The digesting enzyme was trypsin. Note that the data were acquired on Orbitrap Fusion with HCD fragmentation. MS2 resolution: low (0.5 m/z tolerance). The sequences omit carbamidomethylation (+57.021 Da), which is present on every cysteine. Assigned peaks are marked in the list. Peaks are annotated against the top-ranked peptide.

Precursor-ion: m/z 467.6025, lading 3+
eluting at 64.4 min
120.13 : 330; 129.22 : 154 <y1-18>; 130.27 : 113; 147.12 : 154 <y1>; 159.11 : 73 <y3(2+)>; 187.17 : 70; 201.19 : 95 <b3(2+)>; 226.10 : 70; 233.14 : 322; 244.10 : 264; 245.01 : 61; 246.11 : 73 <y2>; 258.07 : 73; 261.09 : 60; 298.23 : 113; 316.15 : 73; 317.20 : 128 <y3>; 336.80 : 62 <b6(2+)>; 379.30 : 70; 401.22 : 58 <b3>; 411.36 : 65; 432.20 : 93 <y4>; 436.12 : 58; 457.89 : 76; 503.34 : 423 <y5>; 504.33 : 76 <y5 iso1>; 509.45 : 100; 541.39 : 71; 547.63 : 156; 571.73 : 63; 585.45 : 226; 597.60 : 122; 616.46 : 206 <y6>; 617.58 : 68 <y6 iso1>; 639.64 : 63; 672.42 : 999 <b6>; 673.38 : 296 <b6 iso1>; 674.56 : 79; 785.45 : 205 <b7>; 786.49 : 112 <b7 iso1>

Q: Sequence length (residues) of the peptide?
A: Length: 13 residues.

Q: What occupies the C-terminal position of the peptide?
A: K = lysine.

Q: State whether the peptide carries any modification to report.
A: Modifications to report: none.

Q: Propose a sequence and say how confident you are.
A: MLRGVDILADAVK
Match probability: 99%

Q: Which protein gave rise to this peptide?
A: Chaperonin GroEL (groEL, A0A1S1NYT7), residues 16 to 28; the same sequence is also encoded elsewhere (other genes: 1).

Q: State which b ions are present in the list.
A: b3, b6 and b7.

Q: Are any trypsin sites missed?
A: Uncut after R3; total 1.